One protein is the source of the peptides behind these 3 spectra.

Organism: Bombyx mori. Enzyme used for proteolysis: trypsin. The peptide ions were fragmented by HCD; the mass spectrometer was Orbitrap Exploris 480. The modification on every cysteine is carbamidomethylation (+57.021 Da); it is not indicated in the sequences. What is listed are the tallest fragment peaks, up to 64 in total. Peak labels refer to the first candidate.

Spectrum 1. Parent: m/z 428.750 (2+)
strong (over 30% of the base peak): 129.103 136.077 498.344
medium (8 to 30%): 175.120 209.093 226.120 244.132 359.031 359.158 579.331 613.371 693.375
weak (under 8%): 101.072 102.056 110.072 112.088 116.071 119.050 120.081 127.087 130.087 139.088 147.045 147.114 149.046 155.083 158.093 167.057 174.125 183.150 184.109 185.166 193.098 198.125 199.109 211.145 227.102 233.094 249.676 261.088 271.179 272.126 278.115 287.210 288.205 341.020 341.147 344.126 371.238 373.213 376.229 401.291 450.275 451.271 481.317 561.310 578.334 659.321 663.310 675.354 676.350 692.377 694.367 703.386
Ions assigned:
- 175.120: y1
- 288.205: y2
- 401.291: y3
- 498.344: y4
- 249.676: y4^2+
- 613.371: y5
- 371.238: y6^2+
- 244.132: b2
- 359.158: b3
- 158.093: y1-NH3
- 271.179: y2-NH3
- 481.317: y4-NH3
- 226.120: b2-H2O
- 227.102: b2-NH3
- 341.147: b3-H2O
- 112.088: Imm-R-NH3
Assignment: DKDPLLR
Est. probability: 0.99

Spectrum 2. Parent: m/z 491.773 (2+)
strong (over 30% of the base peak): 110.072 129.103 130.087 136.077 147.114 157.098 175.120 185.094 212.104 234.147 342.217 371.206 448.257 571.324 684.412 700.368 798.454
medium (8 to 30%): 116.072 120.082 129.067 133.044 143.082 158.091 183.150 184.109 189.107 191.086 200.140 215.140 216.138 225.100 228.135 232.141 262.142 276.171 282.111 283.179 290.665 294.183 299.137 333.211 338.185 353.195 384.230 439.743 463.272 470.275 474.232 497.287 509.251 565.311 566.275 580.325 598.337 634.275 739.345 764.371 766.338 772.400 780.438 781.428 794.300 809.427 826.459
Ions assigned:
- 147.114: y1
- 234.147: y2
- 371.206: y3
- 470.275: y4
- 571.324: y5
- 684.412: y6
- 798.454: y7
- 448.257: y8^2+
- 185.094: b2
- 299.137: b3
- 129.103: y1-H2O
- 130.087: y1-NH3
- 216.138: y2-H2O
- 353.195: y3-H2O
- 780.438: y7-H2O
- 781.428: y7-NH3
- 439.743: y8-NH3^2+
- 282.111: b3-NH3
- 157.098: a2
- 184.109: int. PN-CO
- 200.140: int. NI-CO
- 212.104: int. PN
- 215.140: int. IT
- 225.100: int. HS
- 228.135: int. NI
- 338.185: int. TVH
- 110.072: Imm-H
Assignment: SPNITVHSK
Est. probability: 0.99

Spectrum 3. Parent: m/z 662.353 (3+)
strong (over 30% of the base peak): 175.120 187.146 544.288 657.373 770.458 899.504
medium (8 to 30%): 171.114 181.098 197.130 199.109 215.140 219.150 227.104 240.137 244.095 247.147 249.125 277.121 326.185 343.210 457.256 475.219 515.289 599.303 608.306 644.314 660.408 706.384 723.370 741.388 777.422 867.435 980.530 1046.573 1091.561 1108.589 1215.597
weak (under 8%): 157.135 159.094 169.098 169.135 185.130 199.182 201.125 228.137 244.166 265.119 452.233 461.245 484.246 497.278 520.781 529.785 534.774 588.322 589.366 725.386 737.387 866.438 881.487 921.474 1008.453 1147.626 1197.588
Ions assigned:
- 175.120: y1
- 343.210: y3
- 457.256: y4
- 544.288: y5
- 657.373: y6
- 770.458: y7
- 899.504: y8
- 1046.573: y9
- 1147.626: y10
- 515.289: b4
- 741.388: b6
- 1215.597: b10
- 608.306: b10^2+
- 326.185: y3-NH3
- 881.487: y8-H2O
- 240.137: b2-H2O
- 497.278: b4-H2O
- 723.370: b6-H2O
- 921.474: b8-H2O
- 461.245: b8-H2O^2+
- 534.774: b9-H2O^2+
- 1197.588: b10-H2O
- 599.303: b10-H2O^2+
- 169.098: int. PA
- 171.114: int. PT-CO
- 181.098: int. PT-H2O
- 199.109: int. PT
- 201.125: int. LS
- 227.104: int. EP
- 249.125: int. TF
- 277.121: int. FE
- 484.246: int. KEPE
Assignment: EKKEPEPTFEILSNPAR
Est. probability: 0.99

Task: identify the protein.
26S proteasome non-ATPase regulatory subunit 1 (A0A8R2AM35).

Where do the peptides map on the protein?
DKDPLLR (577-583), SPNITVHSK (879-887), EKKEPEPTFEILSNPAR (910-926).

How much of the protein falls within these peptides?
33 of 995 residues, which is 3%.